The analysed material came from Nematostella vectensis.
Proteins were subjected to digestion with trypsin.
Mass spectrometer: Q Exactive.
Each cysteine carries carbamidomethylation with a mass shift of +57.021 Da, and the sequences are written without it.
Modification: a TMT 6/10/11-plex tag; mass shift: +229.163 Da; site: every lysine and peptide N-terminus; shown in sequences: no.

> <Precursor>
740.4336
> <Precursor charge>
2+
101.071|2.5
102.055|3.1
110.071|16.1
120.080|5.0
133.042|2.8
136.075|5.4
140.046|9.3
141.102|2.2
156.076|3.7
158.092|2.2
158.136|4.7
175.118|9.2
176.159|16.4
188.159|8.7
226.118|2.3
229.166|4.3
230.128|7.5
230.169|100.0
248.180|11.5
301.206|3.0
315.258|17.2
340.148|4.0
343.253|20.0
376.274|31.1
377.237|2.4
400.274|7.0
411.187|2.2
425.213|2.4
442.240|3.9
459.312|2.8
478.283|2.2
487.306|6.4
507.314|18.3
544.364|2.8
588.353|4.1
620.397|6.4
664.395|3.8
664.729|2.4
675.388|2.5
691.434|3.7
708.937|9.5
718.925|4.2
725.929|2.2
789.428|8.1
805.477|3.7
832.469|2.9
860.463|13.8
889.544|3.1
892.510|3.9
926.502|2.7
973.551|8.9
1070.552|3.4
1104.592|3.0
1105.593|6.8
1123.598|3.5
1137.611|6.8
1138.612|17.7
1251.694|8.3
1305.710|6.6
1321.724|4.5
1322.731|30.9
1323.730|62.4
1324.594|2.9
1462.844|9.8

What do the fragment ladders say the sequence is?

The precursor, m/z 740.4336 with charge state 2+, has neutral mass 1478.853 Da.

Stepping through the y ions from the C-terminus, beginning from water plus a proton (19.018):
y1 376.274: +357.256 = K(+229.16)
y2 507.314: +131.040 = M
y3 620.397: +113.083 = L/I
y4 691.434: +71.037 = A
y5 805.477: +114.043 = N
y6 892.510: +87.033 = S
y? 1137.611: +245.101 = a gap, perhaps M + N
MH+ exceeds the last y ion by 342.25, corresponding to L/I with the terminal +229.16

b ions, from the N-terminus, starting at a proton (1.007):
b1 343.253: +342.246 = L/I with the terminal +229.16
b2 400.274: +57.021 = G
b3 487.306: +87.032 = S
b4 588.353: +101.047 = T
b5 675.388: +87.035 = S
b6 789.428: +114.040 = N
b7 860.463: +71.035 = A
b8 973.551: +113.088 = L/I
b9 1104.592: +131.041 = M
Final b -> MH+ less water: 357.26 = K(+229.16)

Matched to IGSTSNAIMK, 1478.853 Da calc. The ladders do not distinguish L from I.

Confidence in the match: 99%
Explained peaks: 230.169 = whole tag; 315.258 = a1; 343.253 = b1; 376.274 = y1; 400.274 = b2; 459.312 = a3; 487.306 = b3; 507.314 = y2; 588.353 = b4; 620.397 = y3; 675.388 = b5; 691.434 = y4; 789.428 = b6; 805.477 = y5; 832.469 = a7; 860.463 = b7; 892.510 = y6; 973.551 = b8; 1104.592 = b9; 1137.611 = y9